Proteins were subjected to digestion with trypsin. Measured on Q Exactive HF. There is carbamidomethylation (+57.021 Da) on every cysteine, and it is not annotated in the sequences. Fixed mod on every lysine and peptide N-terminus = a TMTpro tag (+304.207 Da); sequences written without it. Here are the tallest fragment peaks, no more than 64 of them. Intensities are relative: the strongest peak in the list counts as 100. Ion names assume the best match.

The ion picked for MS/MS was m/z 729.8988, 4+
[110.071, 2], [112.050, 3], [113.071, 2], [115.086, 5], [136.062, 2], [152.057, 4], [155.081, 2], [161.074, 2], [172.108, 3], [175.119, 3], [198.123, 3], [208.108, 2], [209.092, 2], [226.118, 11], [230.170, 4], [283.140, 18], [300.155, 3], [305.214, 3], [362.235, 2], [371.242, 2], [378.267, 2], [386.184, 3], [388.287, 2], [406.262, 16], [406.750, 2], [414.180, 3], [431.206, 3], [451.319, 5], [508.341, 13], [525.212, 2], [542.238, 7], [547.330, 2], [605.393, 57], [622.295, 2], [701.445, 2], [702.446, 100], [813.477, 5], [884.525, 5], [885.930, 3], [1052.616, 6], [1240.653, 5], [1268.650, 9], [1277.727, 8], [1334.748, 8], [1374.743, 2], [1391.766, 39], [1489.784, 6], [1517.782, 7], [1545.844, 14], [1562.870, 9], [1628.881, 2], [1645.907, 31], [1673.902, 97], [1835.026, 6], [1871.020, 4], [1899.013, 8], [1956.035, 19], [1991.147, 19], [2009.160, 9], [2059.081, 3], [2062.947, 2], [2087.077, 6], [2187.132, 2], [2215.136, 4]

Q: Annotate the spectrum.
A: 451.319 y1 +K; 508.341 y2 +G; 605.393 y3 +P; 702.446 y4 +P; 406.262 b1 +T; 884.525 b5; 1052.616 b7 +PA; 1277.727 b9 +PQ; 1334.748 b10 +G; 1391.766 b11 +G; 1545.844 b13 +PG; 1673.902 b14 +Q; 1899.013 b16 +PQ; 1956.035 b17 +G; 2087.077 b18 +M; 2215.136 b19 +Q; 813.477 y5-NH3; 1374.743 b11-NH3; 378.267 a1; 1645.907 a14; 1871.020 a16; 2059.081 a18; 2187.132 a19; 155.081 int GP; 198.123 int PQ-CO; 226.118 int PQ; 283.140 int PQG; 414.180 int PQGM; 542.238 int PQGMQ; 305.214 tag ion

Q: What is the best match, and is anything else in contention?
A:
  TPPQRPAPQGGPGQPQGMQPPGK - confident, 99%

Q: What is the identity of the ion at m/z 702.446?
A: mz=702.446; ion=y4; description=the last 4 residues (PPGK), charge 1+

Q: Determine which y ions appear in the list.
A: y1, y2, y3 and y4.

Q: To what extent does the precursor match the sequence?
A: The calculated m/z is 729.8994, so the error is -0.8 ppm.

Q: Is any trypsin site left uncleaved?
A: Missed cleavages: none.